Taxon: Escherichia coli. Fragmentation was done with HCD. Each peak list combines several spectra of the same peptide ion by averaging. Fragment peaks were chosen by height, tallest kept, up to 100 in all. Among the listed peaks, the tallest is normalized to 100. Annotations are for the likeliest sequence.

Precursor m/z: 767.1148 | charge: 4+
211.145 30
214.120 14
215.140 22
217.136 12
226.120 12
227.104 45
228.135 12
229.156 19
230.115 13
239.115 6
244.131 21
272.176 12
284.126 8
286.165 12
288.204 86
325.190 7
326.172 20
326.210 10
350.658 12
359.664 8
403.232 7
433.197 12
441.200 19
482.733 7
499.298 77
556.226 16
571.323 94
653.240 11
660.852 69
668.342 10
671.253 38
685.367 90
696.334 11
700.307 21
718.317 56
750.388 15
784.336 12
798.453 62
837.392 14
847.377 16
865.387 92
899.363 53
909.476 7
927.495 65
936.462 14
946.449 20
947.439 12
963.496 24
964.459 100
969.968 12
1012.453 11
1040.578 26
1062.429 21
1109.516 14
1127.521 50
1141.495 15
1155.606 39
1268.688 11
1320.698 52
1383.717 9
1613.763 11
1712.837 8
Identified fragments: internal-PE 227.104, internal-IN 228.135, b2 239.115, internal-PAD 284.126, y5++ 286.165, y2 288.204, internal-INP 325.190, internal-PEV 326.172, b7-H2O++ 350.658, b7++ 359.664, y3 403.232, b8++ 433.197, internal-PEVD 441.200, b9++ 482.733, internal-PEVDD 556.226, y5 571.323, y6-NH3 668.342, internal-PEVDDD 671.253, y6 685.367, b7-H2O 700.307, b7 718.317, y7 798.453, a8 837.392, b8-H2O 847.377, b8 865.387, y8-H2O 909.476, y8 927.495, a9 936.462, b9-H2O 946.449, b9-H2O isotope 947.439, b9 964.459, y17++ 969.968, y9 1040.578, b10-H2O 1109.516, b10 1127.521, y10 1155.606, y11 1268.688, y12 1383.717, y14 1613.763, y15 1712.837
Leading candidate: HTSFSSAFVYPEVDDDIDIEINPADLR
How sure: 0.99
PTMs: none
Formula: C136H201N33O48
Monoisotopic mass: 3064.4302 Da
Explained intensity: 69%
Protein match: Peptide chain release factor RF2 (prfB, P07012)
Residues the ladder does not order: H1-T2, S3-A7, P11-E12, P23-A24, L26-R27